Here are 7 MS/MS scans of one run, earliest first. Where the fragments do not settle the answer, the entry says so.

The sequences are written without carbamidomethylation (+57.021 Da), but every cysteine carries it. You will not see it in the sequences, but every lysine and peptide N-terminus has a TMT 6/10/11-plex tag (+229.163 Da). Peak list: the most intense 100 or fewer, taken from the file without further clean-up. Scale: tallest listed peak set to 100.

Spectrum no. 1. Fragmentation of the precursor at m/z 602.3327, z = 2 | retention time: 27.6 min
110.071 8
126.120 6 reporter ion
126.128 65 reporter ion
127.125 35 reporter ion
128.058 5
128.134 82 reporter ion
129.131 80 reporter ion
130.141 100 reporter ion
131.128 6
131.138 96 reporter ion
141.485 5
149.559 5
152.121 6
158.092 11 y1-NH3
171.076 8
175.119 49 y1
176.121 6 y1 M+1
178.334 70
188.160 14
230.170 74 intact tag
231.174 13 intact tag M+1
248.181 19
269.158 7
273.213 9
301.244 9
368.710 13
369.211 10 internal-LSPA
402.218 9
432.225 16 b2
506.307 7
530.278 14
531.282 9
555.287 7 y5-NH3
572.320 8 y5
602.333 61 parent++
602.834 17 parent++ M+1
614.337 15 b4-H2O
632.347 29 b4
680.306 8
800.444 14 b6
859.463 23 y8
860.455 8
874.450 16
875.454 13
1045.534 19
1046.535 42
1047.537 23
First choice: N(deam)SLSPATQR (confident)
Theoretical neutral mass: 1202.6458 Da; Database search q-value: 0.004; Order not shown by the fragments: L3-S4, P5-A6, T7-Q8

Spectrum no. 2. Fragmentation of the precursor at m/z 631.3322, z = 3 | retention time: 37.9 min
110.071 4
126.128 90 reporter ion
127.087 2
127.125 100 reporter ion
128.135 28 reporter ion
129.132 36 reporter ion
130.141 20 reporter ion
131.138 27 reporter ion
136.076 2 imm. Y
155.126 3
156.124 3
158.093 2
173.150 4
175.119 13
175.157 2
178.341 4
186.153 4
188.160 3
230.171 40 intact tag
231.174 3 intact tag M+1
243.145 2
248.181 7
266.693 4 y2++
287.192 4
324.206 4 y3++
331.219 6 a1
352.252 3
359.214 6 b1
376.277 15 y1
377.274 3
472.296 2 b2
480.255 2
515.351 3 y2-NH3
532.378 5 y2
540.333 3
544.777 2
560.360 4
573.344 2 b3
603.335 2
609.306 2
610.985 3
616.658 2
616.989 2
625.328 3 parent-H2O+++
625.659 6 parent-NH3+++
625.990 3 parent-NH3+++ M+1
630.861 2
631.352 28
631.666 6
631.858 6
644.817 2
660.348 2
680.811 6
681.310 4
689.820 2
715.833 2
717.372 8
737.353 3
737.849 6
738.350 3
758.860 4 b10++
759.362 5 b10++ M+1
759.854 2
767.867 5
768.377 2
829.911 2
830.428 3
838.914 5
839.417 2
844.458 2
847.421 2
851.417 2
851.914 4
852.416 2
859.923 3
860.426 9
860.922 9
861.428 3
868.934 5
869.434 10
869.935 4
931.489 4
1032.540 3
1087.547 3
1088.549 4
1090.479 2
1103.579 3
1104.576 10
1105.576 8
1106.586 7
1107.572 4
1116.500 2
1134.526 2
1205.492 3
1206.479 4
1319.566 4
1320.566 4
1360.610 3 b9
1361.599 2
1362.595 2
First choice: ELTYQTEEDRK with a sodium ion in place of a proton (+21.982 Da) (unlocalised) (fairly confident)

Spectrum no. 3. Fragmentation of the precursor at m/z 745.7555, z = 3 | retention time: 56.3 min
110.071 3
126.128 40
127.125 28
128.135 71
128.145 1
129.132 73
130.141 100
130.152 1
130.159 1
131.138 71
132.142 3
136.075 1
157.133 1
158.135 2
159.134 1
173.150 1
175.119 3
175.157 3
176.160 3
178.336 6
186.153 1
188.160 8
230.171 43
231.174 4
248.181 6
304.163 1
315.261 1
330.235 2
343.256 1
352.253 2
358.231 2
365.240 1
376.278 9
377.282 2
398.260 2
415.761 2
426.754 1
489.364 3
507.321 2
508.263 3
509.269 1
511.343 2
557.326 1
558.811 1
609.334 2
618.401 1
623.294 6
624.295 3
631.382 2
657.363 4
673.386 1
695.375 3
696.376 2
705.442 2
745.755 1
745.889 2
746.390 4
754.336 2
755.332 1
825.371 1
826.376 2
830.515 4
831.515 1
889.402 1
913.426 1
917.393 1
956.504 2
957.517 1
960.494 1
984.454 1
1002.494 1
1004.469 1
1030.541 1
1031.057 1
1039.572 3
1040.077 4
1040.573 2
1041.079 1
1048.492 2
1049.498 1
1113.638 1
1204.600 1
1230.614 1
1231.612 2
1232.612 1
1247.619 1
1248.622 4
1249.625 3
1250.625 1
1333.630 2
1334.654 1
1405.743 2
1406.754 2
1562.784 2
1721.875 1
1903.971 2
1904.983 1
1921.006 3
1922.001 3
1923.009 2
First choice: no reliable match

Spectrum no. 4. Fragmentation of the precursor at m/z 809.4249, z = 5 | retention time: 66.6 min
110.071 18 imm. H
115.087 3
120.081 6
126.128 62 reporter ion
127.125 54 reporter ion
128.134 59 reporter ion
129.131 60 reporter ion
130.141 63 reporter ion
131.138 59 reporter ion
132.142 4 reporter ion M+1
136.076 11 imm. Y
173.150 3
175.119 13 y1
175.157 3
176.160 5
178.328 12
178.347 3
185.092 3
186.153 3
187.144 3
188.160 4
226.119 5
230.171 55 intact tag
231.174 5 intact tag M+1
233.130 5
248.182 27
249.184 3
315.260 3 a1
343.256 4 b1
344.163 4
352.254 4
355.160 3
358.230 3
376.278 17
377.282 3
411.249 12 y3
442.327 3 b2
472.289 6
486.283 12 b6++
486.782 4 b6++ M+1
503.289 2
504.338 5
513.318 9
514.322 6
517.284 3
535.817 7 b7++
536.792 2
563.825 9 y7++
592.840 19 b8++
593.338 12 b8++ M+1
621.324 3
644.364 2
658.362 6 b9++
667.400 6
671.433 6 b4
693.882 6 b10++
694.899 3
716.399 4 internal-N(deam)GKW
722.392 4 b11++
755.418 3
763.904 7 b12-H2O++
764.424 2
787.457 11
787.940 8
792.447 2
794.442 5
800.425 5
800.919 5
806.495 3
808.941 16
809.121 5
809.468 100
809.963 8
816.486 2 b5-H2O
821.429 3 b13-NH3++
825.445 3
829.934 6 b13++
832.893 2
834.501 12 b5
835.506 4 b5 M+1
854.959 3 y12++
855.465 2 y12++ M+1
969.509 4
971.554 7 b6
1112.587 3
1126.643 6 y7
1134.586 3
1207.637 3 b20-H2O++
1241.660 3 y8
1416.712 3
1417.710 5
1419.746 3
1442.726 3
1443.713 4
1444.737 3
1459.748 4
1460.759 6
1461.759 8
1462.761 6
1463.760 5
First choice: IVQTYHVNMAGTNPYTTITPQEIN(deam)GKWDHVR (fairly confident)
Theoretical neutral mass: 4042.0777 Da; Order not shown by the fragments: Q3-T4, T12-N13, P14-T19, P20-I23, G25-D28, H29-V30

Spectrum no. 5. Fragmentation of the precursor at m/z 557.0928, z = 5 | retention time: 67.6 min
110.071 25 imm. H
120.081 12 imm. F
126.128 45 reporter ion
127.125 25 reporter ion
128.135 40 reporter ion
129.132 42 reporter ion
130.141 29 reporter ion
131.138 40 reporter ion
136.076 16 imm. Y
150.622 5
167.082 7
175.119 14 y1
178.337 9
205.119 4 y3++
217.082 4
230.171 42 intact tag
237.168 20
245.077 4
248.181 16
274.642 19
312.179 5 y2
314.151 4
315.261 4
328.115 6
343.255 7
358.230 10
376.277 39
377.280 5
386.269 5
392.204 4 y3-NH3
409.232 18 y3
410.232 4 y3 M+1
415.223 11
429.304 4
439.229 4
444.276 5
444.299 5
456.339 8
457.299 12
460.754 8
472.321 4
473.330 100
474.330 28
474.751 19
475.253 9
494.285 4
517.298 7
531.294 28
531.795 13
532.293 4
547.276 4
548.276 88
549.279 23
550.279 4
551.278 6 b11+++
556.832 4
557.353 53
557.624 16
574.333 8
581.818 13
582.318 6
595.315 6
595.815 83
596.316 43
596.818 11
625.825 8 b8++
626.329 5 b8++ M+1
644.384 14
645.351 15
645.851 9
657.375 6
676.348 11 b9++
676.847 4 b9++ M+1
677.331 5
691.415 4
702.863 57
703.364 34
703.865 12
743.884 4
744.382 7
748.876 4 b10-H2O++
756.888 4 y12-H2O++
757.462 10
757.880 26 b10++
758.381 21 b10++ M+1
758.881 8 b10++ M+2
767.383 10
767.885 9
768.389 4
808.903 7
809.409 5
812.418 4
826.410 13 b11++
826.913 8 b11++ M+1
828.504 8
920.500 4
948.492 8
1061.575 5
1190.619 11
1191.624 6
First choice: FFTREPQDTYHYLPFSLPHR isolated at M+1 (leaning)

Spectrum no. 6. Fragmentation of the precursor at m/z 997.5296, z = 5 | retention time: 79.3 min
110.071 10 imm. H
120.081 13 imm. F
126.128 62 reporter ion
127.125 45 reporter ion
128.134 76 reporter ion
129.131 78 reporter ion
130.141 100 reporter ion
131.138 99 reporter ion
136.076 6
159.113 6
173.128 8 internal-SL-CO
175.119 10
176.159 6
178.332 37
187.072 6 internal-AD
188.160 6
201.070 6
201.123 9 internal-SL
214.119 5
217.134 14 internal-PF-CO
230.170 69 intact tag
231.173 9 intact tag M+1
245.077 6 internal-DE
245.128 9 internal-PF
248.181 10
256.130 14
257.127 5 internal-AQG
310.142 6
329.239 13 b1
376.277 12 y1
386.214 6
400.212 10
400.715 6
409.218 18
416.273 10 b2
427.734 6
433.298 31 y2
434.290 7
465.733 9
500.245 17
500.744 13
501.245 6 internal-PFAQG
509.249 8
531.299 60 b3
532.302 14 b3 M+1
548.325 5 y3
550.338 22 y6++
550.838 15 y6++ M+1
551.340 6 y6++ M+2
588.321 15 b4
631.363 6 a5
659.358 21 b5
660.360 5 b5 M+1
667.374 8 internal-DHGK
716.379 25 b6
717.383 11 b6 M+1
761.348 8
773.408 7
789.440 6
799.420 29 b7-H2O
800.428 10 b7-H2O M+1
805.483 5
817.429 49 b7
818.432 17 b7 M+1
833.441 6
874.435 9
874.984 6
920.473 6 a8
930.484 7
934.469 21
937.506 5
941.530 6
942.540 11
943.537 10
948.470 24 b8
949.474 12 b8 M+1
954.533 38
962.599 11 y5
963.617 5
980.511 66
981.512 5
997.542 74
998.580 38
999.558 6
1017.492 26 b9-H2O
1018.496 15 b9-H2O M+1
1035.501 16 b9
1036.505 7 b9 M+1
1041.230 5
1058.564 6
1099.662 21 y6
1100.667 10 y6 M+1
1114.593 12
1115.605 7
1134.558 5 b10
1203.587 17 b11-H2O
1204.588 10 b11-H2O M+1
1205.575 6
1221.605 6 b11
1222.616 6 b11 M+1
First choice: VSN(deam)GAGTMSVSLVADENPFAQGALKSEDCFILDHGKDGK isolated at M+1 (fairly confident)
Theoretical neutral mass: 4981.5613 Da; Order not shown by the fragments: L12-D33, G35-K36

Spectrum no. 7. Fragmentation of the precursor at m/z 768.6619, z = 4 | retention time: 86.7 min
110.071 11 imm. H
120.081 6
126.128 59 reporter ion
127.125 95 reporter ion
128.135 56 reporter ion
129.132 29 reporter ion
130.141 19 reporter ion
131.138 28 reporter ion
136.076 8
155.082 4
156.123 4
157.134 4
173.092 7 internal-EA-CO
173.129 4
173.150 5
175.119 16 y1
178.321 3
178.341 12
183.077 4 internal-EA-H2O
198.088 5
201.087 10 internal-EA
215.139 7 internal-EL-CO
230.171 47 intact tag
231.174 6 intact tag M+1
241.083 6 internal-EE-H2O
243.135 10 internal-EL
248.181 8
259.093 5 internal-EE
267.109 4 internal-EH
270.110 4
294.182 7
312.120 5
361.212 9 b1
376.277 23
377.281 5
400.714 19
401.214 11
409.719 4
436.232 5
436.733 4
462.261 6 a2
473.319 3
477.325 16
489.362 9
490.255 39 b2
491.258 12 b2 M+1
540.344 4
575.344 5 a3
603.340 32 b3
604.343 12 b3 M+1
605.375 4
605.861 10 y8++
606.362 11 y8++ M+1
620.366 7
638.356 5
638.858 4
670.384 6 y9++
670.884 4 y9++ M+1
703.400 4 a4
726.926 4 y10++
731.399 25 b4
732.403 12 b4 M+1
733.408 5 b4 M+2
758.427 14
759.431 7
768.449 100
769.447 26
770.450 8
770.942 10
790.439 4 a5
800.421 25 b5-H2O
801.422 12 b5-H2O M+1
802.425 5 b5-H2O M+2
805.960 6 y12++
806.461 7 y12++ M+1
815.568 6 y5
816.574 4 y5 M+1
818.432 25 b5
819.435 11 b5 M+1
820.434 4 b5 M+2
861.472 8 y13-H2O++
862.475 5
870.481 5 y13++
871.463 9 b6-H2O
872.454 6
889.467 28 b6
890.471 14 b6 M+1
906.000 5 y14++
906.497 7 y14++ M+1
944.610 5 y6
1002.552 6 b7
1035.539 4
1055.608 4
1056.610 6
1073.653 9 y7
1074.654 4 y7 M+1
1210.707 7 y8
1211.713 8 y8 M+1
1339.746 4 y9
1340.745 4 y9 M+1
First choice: MELQSALEEAEASLEHEEGKILR isolated at M+1 (confident)
Theoretical neutral mass: 3069.6058 Da; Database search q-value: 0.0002; Order not shown by the fragments: A12-S13, G19-L22

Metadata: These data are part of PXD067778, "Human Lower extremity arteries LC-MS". Sampled organism(s): Homo sapiens. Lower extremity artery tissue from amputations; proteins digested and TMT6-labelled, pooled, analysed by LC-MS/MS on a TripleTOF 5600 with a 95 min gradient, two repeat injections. Recorded for this sample: material: lower extremity artery. Digested with trypsin. The instrument in this experiment was TripleTOF 5600; ions were fragmented by HCD.